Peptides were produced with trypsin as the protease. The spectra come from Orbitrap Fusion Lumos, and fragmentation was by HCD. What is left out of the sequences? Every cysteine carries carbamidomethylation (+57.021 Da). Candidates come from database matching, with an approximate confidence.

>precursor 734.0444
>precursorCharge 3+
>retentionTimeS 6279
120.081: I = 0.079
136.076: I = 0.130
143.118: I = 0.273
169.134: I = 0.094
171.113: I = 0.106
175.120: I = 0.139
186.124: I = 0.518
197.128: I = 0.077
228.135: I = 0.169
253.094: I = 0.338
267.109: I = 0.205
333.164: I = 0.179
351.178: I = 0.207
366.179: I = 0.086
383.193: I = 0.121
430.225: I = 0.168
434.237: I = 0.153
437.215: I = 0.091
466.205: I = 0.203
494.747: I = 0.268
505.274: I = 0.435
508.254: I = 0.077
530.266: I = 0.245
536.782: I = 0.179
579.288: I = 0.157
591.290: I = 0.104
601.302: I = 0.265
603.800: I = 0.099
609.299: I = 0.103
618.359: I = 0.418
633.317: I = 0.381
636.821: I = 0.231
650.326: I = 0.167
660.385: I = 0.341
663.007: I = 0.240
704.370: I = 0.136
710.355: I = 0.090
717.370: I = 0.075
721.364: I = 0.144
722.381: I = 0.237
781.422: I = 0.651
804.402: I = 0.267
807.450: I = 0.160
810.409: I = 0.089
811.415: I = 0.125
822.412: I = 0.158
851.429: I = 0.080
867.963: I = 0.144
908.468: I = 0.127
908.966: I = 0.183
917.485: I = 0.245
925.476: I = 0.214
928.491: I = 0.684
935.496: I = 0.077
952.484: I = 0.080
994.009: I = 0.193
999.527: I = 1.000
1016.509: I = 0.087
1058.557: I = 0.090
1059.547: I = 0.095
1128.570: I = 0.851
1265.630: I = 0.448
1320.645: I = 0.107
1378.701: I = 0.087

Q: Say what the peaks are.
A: [(175.120, "y1 +R"), (434.237, "y4 +TTG"), (505.274, "y5 +A"), (618.359, "y6 +I"), (781.422, "y7 +Y"), (928.491, "y8 +F"), (999.527, "y9 +A"), (1128.570, "y10 +E"), (1265.630, "y11 +H"), (633.317, "y11 2+"), (811.415, "y15 2+"), (867.963, "y16 2+ +L"), (925.476, "y17 2+ +D"), (994.009, "y18 2+ +H"), (663.007, "y18 3+"), (351.178, "b3 +NVH"), (466.205, "b4 +D"), (579.288, "b5 +L"), (650.326, "b6 +A"), (721.364, "b7 +A"), (822.412, "b8 +T"), (935.496, "b9 +I"), (536.782, "b10 2+ +H"), (601.302, "b11 2+ +E"), (636.821, "b12 2+ +A"), (710.355, "b13 2+ +F"), (333.164, "b3-H2O"), (804.402, "b8-H2O"), (917.485, "b9-H2O"), (186.124, "a2"), (253.094, "int. HD"), (267.109, "int. HE"), (366.179, "int. HDL"), (437.215, "int. HDLA"), (120.081, "imm. F"), (136.076, "imm. Y")]

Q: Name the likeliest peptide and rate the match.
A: NVHDLAATIHEAFYIATTGR
Conf.: high